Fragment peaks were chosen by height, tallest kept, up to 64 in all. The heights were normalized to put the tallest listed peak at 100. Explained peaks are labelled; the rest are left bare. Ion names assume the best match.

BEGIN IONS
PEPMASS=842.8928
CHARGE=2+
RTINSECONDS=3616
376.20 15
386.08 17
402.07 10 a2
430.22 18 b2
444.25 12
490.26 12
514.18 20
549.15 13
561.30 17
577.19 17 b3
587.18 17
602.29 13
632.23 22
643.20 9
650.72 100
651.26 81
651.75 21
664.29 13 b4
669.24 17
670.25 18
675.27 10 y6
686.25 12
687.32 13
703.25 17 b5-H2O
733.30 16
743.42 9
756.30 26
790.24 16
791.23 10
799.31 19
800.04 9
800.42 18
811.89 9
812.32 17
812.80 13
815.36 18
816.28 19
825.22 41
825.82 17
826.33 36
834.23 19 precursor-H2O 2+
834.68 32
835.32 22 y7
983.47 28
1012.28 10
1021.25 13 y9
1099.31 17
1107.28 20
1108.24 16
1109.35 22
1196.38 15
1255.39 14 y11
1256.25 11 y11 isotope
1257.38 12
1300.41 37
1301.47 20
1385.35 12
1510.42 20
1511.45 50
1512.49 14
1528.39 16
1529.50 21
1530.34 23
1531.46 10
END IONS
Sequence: [TMT6plex]-AEFSGEC[Carbamidomethyl]SNLADR, probable
Modifications: a TMT 6/10/11-plex tag on the N-terminus and carbamidomethylation on C7 | Formula: C66[13C]4H110N19[15N]O26S | Theoretical neutral mass: 1683.7725 Da | Share of listed intensity explained: 13% | Cleavages seen: 5 of 12 | Protein match: Beta-crystallin B1 (CRYBB1, P53674) | Protein's organism: Homo sapiens

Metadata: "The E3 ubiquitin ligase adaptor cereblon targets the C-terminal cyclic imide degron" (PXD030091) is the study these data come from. The study covers Homo sapiens and Bos taurus. Recorded for this sample: strain: MM.1S; material: cells. Proteolysis: trypsin. Tandem mass spectra were obtained on Orbitrap Fusion Lumos by means of CID fragmentation. Low-resolution MS/MS; allow 0.5 m/z on fragment masses.